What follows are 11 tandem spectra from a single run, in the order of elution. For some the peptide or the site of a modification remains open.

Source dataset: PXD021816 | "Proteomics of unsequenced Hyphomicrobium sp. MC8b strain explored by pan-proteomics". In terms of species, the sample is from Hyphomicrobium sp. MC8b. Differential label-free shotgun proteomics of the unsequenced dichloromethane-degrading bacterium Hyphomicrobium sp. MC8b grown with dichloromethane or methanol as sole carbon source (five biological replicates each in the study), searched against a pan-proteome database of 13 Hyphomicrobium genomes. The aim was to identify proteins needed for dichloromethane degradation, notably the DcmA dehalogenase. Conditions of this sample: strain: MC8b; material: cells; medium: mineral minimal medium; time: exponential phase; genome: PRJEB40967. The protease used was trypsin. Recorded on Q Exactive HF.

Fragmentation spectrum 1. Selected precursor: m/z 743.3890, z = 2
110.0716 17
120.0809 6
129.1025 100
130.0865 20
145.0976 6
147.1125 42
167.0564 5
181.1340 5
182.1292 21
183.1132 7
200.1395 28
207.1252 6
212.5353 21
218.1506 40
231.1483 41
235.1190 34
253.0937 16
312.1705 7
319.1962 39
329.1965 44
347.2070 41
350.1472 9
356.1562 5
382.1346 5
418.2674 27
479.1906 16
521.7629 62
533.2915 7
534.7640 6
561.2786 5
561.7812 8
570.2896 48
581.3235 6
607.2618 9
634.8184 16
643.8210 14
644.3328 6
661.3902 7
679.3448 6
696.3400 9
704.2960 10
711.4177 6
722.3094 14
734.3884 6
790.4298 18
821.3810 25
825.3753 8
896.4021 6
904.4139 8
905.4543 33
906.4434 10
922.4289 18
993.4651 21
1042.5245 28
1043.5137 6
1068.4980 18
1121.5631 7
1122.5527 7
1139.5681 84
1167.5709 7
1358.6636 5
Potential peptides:
* KAFPHSN[Deamidated]KEIGEK (confidence 65%)
Peak labels:
  129.1025 y1-H2O
  1139.5681 y10
  521.7629 y9++
  570.2896 y10++
  329.1965 b3-H2O
  147.1125 y1
  347.2070 b3
  235.1190 internal PH
  905.4543 y8
  200.1395 b2
  1042.5245 y9
  182.1292 b2-H2O
  130.0865 y1-NH3
  110.0716 imm(H)
  634.8184 y11-H2O++
  643.8210 y11++
  561.7812 y10-NH3++
  1121.5631 y10-H2O
  1122.5527 y10-NH3
  183.1132 b2-NH3
  679.3448 y12++
  581.3235 b5
  120.0809 imm(F)
  734.3884 p-H2O++
  207.1252 internal PH-CO
  561.2786 y10-H2O++

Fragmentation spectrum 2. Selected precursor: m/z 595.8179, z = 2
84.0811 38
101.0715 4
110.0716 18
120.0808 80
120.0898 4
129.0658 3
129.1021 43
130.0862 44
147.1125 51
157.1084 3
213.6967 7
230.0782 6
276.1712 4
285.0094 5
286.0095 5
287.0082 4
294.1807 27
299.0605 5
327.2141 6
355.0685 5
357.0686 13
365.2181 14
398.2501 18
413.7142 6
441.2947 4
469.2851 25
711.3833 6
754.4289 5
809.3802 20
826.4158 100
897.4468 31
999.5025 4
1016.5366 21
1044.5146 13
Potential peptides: unassigned

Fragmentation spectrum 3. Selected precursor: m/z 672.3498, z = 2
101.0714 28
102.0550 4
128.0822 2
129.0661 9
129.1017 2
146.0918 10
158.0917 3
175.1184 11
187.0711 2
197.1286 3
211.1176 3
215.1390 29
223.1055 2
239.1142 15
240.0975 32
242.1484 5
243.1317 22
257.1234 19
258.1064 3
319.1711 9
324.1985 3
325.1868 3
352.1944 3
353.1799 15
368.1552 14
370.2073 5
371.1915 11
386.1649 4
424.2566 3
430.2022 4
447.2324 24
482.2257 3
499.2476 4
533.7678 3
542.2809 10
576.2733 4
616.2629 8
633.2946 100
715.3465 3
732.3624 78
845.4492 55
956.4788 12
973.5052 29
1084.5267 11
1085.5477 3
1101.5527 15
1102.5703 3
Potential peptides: not identified

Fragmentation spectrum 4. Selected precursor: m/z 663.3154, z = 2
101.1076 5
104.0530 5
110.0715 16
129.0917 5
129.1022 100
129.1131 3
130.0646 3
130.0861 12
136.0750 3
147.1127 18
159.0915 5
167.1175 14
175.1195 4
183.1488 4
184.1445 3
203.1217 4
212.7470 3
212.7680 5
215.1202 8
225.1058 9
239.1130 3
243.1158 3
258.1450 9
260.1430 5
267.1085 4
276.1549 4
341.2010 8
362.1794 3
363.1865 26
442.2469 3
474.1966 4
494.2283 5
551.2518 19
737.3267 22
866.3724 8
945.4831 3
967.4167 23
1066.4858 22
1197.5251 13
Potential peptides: unassigned

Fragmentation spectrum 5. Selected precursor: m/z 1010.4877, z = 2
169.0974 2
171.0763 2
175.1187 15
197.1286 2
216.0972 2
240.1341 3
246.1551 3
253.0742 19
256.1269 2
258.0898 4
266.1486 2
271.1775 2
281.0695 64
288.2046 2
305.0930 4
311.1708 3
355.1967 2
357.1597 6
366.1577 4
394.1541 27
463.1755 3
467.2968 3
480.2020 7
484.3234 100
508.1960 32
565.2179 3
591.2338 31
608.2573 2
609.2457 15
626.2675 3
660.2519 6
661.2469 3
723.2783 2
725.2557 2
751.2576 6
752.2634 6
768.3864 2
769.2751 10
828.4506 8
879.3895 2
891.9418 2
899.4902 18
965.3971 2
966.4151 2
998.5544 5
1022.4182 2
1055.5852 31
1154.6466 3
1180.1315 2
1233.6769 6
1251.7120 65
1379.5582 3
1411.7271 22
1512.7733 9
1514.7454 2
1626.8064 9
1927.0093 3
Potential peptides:
* C[Pyro-carbamidomethyl]HLNTC[Carbamidomethyl]PVGVATQDPVLR (confidence 75%)
Peak labels:
  484.3234 y4
  1251.7120 y12
  281.0695 b2
  508.1960 b4
  1055.5852 y10
  591.2338 b5-H2O
  394.1541 b3
  1411.7271 y13
  253.0742 a2
  899.4902 y8
  609.2457 b5
  175.1187 y1
  769.2751 b6
  1626.8064 y15
  1512.7733 y14
  828.4506 y7
  480.2020 a4
  357.1597 internal C[Carbamidomethyl]PV
  1233.6769 y12-H2O
  751.2576 b6-H2O
  998.5544 y9
  366.1577 a3
  258.0898 internal C[Carbamidomethyl]P
  467.2968 y4-NH3
  1154.6466 y11
  965.3971 b8
  1022.4182 b9
  216.0972 internal NT
  271.1775 y2-NH3
  197.1286 internal PV
  288.2046 y2

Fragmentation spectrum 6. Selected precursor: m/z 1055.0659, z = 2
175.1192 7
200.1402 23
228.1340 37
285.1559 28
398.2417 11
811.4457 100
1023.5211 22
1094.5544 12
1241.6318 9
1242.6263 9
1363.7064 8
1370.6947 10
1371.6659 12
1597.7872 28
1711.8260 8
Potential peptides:
* NIGLIGAVEFEPDPAQPGKR as its M+1 isotope (confidence 90%)
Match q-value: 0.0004 | Source protein: Beta-alanine--pyruvate transaminase (HYPDE_32923, N0B7K9)
Peak labels:
  228.1340 b2
  1597.7872 y15
  285.1559 b3
  200.1402 a2
  1094.5544 y10
  398.2417 b4
  1370.6947 y12
  1242.6263 y11 iso1
  1241.6318 y11
  175.1192 y1

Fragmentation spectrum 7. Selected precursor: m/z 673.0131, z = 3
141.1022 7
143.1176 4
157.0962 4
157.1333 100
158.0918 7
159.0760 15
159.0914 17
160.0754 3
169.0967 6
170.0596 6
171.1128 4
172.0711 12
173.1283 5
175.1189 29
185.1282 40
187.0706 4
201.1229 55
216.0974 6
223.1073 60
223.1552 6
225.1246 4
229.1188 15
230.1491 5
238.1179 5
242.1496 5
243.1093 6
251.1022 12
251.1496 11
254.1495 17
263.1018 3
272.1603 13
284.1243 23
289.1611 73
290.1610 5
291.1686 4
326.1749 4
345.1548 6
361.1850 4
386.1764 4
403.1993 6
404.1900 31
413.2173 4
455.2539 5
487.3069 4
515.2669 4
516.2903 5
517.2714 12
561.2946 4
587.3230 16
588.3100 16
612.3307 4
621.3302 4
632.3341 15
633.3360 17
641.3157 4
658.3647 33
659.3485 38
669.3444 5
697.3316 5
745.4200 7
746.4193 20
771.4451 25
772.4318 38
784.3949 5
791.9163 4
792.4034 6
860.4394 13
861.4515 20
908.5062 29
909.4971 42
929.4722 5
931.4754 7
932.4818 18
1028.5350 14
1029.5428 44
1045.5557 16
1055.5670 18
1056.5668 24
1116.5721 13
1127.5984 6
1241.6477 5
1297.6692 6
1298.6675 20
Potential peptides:
* ALSYNGLGNAFHLAAIN[Deamidated]GGR (confidence 98%)
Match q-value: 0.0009
Peak labels:
  157.1333 a2
  289.1611 y3
  223.1073 internal SY-CO
  201.1229 internal LS
  909.4971 y9
  185.1282 b2
  772.4318 y8
  659.3485 y7
  404.1900 y4
  175.1189 y1
  1056.5668 y10
  1298.6675 y13
  254.1495 b3-H2O
  588.3100 y6
  229.1188 internal IN[Deamidated]
  272.1603 b3
  251.1022 internal SY
  517.2714 y5
  172.0711 internal NG
  251.1496 internal HL
  158.0918 y1-NH3
  243.1093 internal GNA
  1127.5984 y11
  223.1552 internal HL-CO
  455.2539 y9++
  1241.6477 y12
  173.1283 internal LS-CO
  791.9163 y16++
  171.1128 internal GL
  641.3157 y13-NH3++
  386.1764 y4-H2O
  621.3302 y12++
  143.1176 internal GL-CO

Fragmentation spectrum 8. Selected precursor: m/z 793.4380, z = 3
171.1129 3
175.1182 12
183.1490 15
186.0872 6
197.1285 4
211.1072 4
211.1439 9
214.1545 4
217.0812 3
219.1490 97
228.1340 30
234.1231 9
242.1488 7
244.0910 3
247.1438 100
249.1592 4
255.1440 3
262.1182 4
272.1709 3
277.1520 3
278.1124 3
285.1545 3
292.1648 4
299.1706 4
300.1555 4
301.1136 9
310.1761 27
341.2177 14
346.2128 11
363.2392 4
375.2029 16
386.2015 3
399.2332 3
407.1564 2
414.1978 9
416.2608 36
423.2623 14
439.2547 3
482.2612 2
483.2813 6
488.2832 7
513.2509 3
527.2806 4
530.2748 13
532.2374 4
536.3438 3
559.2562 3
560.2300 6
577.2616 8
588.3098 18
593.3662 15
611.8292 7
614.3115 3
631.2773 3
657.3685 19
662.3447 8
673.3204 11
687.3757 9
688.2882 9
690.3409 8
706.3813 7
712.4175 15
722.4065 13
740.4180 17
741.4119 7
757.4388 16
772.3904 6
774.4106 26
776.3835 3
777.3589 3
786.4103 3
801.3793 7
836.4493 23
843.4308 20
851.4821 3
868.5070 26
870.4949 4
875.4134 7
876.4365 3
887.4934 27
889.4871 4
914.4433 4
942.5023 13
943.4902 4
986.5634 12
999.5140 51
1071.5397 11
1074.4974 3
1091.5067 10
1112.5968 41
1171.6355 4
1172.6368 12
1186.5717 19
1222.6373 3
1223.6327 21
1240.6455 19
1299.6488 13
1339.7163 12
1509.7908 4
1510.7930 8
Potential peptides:
* RELMPLKPLVEEVADSQGLPR as its M+1 isotope (confidence 99%)
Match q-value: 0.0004
Peak labels:
  868.5070 b7
  843.4308 y8
  657.3685 y6
  740.4180 b6
  712.4175 a6
  1299.6488 y12
  530.2748 b4
  942.5023 y9
  722.4065 b6-H2O
  175.1182 y1
  1071.5397 y10
  1510.7930 y14 iso1
  483.2813 b8++
  772.3904 y7
  1509.7908 y14
  851.4821 b7-NH3
  272.1709 y2
  399.2332 b3
  513.2509 b4-NH3
  255.1440 y2-NH3

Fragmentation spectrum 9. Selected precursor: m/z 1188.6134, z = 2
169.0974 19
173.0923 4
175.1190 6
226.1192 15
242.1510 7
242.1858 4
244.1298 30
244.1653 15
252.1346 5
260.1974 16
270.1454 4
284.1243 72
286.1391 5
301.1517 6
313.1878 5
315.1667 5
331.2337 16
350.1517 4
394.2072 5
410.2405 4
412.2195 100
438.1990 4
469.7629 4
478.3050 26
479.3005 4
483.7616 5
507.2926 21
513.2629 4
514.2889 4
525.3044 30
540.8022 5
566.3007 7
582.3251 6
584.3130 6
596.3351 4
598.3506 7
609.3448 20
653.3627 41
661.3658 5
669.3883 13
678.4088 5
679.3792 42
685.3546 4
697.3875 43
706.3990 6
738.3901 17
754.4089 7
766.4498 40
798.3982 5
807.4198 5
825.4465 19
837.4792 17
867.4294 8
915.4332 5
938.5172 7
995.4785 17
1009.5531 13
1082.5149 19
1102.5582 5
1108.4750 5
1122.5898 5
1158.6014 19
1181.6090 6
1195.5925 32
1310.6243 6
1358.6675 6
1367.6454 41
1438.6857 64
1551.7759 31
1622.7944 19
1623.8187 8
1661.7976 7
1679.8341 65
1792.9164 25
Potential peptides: no peptide assigned

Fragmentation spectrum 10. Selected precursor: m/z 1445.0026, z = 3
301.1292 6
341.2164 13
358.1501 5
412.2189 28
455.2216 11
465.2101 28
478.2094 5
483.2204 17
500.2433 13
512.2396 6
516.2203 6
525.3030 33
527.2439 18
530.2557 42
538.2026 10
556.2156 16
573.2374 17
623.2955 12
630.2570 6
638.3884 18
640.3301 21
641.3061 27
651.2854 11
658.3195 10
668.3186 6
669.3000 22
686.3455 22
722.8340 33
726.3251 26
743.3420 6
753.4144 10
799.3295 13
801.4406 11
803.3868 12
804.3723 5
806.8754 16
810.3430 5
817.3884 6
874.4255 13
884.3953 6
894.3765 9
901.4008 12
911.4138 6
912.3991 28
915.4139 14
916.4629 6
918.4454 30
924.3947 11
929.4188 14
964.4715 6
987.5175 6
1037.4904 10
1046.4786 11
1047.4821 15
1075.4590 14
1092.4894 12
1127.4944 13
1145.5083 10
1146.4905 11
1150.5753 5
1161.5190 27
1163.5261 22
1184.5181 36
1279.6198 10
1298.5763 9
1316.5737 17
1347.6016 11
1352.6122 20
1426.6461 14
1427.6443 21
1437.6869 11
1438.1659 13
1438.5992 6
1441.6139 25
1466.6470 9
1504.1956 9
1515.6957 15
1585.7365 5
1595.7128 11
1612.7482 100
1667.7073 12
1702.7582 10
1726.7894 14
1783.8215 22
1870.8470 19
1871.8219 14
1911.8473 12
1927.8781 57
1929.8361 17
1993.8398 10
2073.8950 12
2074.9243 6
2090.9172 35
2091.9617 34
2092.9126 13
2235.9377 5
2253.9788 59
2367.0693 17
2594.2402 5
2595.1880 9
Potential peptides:
* IGGGTNWGWYAYDP[Oxidation]AVNLIYYGTGNPAPWNETMRPGDNK as its M+1 isotope (confidence 90%)
Source protein: Methanol dehydrogenase (Cytochrome) large subunit apoprotein (SAMN04488557_2193, A0A1I7NHC5)
Peak labels:
  1612.7482 y14
  530.2557 y5
  722.8340 y12++
  918.4454 y8
  912.3991 b9-NH3
  1161.5190 y10
  726.3251 b8-NH3
  1441.6139 b13
  1783.8215 y16
  669.3000 b7-NH3
  686.3455 y6
  1163.5261 b11
  1427.6443 y12-NH3
  483.2204 b6-NH3
  806.8754 y14++
  1047.4821 y9
  1515.6957 y13
  929.4188 b9
  1426.6461 y12-H2O
  1726.7894 y15
  1075.4590 b10-NH3
  500.2433 b6
  341.2164 internal NLI
  1092.4894 b10
  1595.7128 y14-NH3
  1347.6016 y11
  1437.6869 y26-NH3++
  1146.4905 b11-NH3
  1145.5083 b11-H2O
  301.1292 internal NW
  668.3186 b7-H2O
  911.4138 b9-H2O
  512.2396 y5-H2O
  743.3420 b8
  817.3884 y7
  478.2094 internal GWYA
  358.1501 internal NWG

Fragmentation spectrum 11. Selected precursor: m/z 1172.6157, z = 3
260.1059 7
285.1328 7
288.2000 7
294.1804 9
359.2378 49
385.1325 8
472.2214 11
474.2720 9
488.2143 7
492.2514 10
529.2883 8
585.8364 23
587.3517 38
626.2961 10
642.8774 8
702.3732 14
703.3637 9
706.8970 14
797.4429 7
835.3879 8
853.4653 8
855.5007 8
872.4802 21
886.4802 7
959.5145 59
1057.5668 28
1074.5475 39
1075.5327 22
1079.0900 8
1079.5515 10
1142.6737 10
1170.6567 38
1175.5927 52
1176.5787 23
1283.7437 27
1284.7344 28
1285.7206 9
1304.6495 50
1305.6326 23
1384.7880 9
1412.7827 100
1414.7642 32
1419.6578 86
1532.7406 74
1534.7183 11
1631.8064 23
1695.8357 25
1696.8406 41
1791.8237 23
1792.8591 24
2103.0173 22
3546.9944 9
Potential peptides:
* KRSEILQMALLEPTLC[Carbamidomethyl]VLDETDSGLDIDALR as its M+1 isotope (confidence 99%)
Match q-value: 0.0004 | Source protein: FeS assembly ATPase SufC (HYPDE_35353, N0B8X3)
Peak labels:
  1412.7827 b12
  1419.6578 y13
  1532.7406 y14
  959.5145 y9
  1175.5927 y11
  1304.6495 y12
  359.2378 y3
  1074.5475 y10
  1170.6567 b10
  587.3517 y5
  1057.5668 b9
  1283.7437 b11
  1631.8064 y15
  585.8364 b10++
  1791.8237 y16
  2103.0173 y19
  872.4802 y8
  702.3732 y6
  706.8970 b12++
  472.2214 internal PTLC[Carbamidomethyl]
  1142.6737 a10
  1384.7880 a12
  294.1804 y5++
  474.2720 y4
  855.5007 b7
  529.2883 b9++
  797.4429 y7-H2O
  488.2143 internal C[Carbamidomethyl]VLD
  288.2000 y2
  260.1059 internal QM